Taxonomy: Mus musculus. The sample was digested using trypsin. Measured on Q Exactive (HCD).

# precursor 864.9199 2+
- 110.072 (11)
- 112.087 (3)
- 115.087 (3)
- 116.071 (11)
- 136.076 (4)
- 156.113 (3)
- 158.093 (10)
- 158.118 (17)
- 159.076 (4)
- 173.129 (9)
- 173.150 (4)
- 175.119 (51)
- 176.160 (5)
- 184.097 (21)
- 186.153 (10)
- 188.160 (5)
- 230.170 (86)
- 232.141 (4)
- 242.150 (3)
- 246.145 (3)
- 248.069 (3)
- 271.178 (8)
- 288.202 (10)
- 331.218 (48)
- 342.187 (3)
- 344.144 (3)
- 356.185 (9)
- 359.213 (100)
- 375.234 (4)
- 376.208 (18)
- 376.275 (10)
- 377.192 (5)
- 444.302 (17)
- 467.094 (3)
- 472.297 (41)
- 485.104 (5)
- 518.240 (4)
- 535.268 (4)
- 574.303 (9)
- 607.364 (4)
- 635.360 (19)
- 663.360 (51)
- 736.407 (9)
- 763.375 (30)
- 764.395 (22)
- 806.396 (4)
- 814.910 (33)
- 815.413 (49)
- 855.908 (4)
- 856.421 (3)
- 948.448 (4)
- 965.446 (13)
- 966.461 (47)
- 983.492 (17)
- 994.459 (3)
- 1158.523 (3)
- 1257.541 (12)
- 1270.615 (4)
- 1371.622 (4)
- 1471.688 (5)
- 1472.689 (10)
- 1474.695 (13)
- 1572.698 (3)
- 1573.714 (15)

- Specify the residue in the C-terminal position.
  Arginine, symbol R.

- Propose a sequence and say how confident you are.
  (tmt)-EIYESDK(succ)C(cam)SIR - 90%

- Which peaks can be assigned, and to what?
  112.09	immonium R-NH3
136.08	immonium Y
158.09	y1-NH3
175.12	y1
230.17	intact tag
248.07	C(cam)S internal
271.18	y2-NH3
288.20	y2
331.22	a1
344.14	DK(succ) internal
359.21	b1
375.23	y3
444.30	a2
472.30	b2
518.24	y4-NH3
535.27	y4
607.36	a3
635.36	b3
736.41	a4
763.38	y5
764.40	b4
855.91	p-H2O++
948.45	b6-H2O
965.45	y7
966.46	b6
1257.54	y9